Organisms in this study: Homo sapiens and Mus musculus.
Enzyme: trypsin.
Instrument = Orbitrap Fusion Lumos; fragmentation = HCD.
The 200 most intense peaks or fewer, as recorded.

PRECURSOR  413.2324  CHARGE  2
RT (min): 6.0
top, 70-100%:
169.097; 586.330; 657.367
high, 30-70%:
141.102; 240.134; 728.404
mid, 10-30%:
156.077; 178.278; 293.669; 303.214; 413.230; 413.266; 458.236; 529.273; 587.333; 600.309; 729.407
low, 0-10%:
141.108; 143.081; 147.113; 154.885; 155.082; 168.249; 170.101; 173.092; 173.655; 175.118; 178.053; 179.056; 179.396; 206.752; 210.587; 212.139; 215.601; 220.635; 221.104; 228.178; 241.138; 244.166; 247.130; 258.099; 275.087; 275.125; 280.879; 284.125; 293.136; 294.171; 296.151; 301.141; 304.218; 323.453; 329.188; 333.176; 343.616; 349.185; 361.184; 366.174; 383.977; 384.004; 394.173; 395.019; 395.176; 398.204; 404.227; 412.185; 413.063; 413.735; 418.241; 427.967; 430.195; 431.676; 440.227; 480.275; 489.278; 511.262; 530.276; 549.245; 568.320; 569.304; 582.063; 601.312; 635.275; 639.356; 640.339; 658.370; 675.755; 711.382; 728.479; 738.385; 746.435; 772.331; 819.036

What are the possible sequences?
PAAPADRK
Estimated probability: 99%

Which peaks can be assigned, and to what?
141.102: a2
143.081: internal AA
147.113: y1
169.097: b2
170.101: b2 iso1
212.139: a3
240.134: b3
241.138: b3 iso1
284.125: internal PAD
293.669: y5²⁺
294.171: y5²⁺ iso1
303.214: y2
304.218: y2 iso1
329.188: y6²⁺
404.227: parent-H2O²⁺
413.230: parent²⁺
413.735: parent²⁺ iso1
418.241: y3
440.227: internal PADR
489.278: y4
568.320: y5-H2O
569.304: y5-NH3
586.330: y5
587.333: y5 iso1
639.356: y6-H2O
640.339: y6-NH3
657.367: y6
658.370: y6 iso1
711.382: y7-NH3
728.404: y7
729.407: y7 iso1

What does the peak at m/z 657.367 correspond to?
The ion y6 accounts for m/z 657.367: the last 6 residues (APADRK), charge 1+.

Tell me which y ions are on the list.
y1, y2, y3, y4, y5, y6 and y7.